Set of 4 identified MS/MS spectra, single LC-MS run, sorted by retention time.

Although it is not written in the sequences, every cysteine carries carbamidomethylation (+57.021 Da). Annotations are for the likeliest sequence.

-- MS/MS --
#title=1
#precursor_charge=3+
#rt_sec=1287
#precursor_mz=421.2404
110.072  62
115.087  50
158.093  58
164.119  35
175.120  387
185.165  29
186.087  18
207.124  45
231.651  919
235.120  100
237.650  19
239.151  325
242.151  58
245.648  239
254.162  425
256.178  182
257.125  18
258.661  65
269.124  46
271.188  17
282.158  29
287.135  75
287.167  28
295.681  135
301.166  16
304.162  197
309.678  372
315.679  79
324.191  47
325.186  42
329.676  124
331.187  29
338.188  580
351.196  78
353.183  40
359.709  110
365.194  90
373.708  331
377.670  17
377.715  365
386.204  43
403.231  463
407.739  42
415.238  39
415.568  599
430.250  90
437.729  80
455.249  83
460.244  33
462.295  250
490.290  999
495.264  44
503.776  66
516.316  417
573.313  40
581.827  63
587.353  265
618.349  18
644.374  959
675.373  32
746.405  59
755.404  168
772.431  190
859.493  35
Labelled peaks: 110.072 [immonium H]; 158.093 [y1-17]; 175.120 [y1]; 186.087 [internal QG]; 207.124 [internal PH-28]; 235.120 [internal PH]; 239.151 [b2-17]; 242.151 [internal GAL]; 245.648 [b4(2+)]; 254.162 [internal RP]; 256.178 [b2]; 257.125 [internal QGA]; 258.661 [y4(2+)]; 287.135 [y2-17]; 301.166 [b5-17(2+)]; 304.162 [y2]; 309.678 [b5(2+)]; 329.676 [b6-17(2+)]; 338.188 [b6(2+)]; 365.194 [b7-17(2+)]; 373.708 [b7(2+)]; 377.715 [y7-18(2+)]; 386.204 [y3-17]; 403.231 [y3]; 415.238 [precursor-18(3+)]; 415.568 [precursor-17(3+)]; 430.250 [b8(2+)]; 455.249 [y8(2+)]; 462.295 [a4]; 490.290 [b4]; 495.264 [y9-17(2+)]; 503.776 [y9(2+)]; 516.316 [y4]; 573.313 [y10-17(2+)]; 581.827 [y10(2+)]; 587.353 [y5]; 618.349 [b5]; 644.374 [y6]; 675.373 [b6]; 746.405 [b7]; 755.404 [y7-17]; 772.431 [y7]; 859.493 [b8]
Shortlist:
- VRPHQGALVER | almost certain, 99%
Molecular formula: C54H92N20O15
Mass error: -4.5 ppm
Intensity explained: 83%
Protein match: Transmembrane protease serine 5 (TMPRSS5, Q9H3S3)

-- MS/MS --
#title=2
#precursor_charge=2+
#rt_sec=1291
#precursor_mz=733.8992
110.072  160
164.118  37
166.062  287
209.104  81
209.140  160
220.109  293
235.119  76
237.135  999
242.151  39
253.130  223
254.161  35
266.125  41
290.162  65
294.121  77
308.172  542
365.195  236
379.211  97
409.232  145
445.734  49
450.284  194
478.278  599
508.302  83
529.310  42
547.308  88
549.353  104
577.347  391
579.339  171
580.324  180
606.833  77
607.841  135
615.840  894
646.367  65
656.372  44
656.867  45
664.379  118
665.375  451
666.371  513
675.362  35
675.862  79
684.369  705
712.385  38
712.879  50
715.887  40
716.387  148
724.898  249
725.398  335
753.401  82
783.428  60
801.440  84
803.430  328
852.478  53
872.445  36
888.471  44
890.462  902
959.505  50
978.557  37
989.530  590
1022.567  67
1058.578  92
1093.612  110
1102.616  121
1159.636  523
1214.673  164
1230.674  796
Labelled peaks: 110.072 [immonium H]; 209.104 [internal HA]; 209.140 [a2]; 235.119 [y2-18]; 237.135 [b2]; 242.151 [internal AGL]; 253.130 [y2]; 254.161 [internal RP]; 266.125 [internal HAG]; 290.162 [b3-18]; 308.172 [b3]; 365.195 [b4]; 379.211 [internal HAGL]; 409.232 [y3]; 445.734 [y8(2+)]; 450.284 [a5]; 478.278 [b5]; 508.302 [y4]; 549.353 [a6]; 577.347 [b6]; 579.339 [y5]; 580.324 [y11(2+)]; 606.833 [y12-18(2+)]; 607.841 [b12(2+)]; 615.840 [y12(2+)]; 646.367 [b7-18]; 656.372 [b13(2+)]; 664.379 [b7]; 666.371 [y6]; 675.362 [y13-18(2+)]; 675.862 [y13-17(2+)]; 684.369 [y13(2+)]; 724.898 [precursor-18(2+)]; 725.398 [precursor-17(2+)]; 783.428 [b8-18]; 801.440 [b8]; 803.430 [y7]; 872.445 [y8-18]; 888.471 [b9]; 890.462 [y8]; 959.505 [b10]; 989.530 [y9]; 1058.578 [b11]; 1102.616 [y10]; 1159.636 [y11]; 1214.673 [b12]; 1230.674 [y12]
Shortlist:
- VHAGLVSHSAVRPH | almost certain, 99%
Molecular formula: C64H103N23O17
Mass error: -4.3 ppm
Intensity explained: 86%
Protein match: Transmembrane protease serine 5 (TMPRSS5, Q9H3S3)

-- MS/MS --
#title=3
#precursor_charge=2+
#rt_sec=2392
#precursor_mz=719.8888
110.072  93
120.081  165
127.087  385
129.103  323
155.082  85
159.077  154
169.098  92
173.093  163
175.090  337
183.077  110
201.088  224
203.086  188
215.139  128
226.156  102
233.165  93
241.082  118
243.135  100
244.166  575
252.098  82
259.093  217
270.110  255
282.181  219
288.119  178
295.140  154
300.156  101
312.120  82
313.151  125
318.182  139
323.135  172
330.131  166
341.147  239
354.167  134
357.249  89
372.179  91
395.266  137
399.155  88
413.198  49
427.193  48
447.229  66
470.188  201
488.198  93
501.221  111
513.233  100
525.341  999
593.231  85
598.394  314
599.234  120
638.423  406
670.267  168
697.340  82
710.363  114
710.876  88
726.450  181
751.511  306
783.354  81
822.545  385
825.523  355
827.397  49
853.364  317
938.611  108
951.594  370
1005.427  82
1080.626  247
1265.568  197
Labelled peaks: 129.103 [y1-18]; 159.077 [internal AS]; 169.098 [internal PA]; 173.093 [a2]; 183.077 [b2-18]; 201.088 [b2]; 226.156 [y2-18]; 241.082 [internal EE-18]; 244.166 [y2]; 259.093 [internal EE]; 270.110 [b3-18]; 282.181 [internal LPA]; 288.119 [b3]; 312.120 [internal AEE-18]; 330.131 [internal AEE]; 341.147 [b4-18]; 357.249 [y3]; 395.266 [internal ALLP]; 470.188 [b5-18]; 488.198 [b5]; 525.341 [y5]; 599.234 [b6-18]; 638.423 [y6]; 670.267 [b7-18]; 751.511 [y7]; 783.354 [b8-18]; 822.545 [y8]; 951.594 [y9]; 1080.626 [y10]
Shortlist:
- EASAEEALLPALPK | highly likely, 90%
Molecular formula: C64H107N15O22
Mass error: -5.9 ppm
Intensity explained: 58%
Protein match: Transmembrane protease serine 5 (TMPRSS5, Q9H3S3)

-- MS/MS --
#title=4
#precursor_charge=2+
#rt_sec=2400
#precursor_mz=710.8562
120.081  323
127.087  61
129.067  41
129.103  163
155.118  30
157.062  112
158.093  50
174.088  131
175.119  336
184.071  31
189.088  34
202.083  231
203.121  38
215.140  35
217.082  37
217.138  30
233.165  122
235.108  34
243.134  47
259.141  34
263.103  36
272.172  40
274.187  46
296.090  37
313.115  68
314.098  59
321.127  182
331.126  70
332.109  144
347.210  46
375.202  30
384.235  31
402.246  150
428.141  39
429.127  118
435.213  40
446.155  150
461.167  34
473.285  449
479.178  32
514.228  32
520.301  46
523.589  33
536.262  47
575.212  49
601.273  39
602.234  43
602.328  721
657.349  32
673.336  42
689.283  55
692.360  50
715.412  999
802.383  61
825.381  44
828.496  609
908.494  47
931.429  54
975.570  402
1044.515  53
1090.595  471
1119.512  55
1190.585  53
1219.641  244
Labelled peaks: 120.081 [immonium F]; 158.093 [y1-17]; 174.088 [a2]; 175.119 [y1]; 184.071 [b2-18]; 189.088 [internal SE-28]; 202.083 [b2]; 215.140 [internal LE-28]; 217.082 [internal SE]; 235.108 [internal DF-28]; 243.134 [internal LE]; 263.103 [internal DF]; 274.187 [y2]; 313.115 [b3-18]; 314.098 [b3-17]; 331.126 [b3]; 332.109 [internal SED]; 384.235 [y3-18]; 402.246 [y3]; 428.141 [b4-18]; 429.127 [b4-17]; 446.155 [b4]; 473.285 [y4]; 479.178 [internal SEDF]; 575.212 [b5-18]; 602.328 [y5]; 689.283 [b6-17]; 715.412 [y6]; 828.496 [y7]; 975.570 [y8]; 1090.595 [y9]; 1219.641 [y10]
Shortlist:
- NSEDFLLEAQVR | almost certain, 99%
Molecular formula: C61H97N17O22
Mass error: -1.1 ppm
Intensity explained: 78%
Protein match: Transmembrane protease serine 5 (TMPRSS5, Q9H3S3)

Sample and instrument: The sample was obtained from Homo sapiens. Fragmentation method: HCD.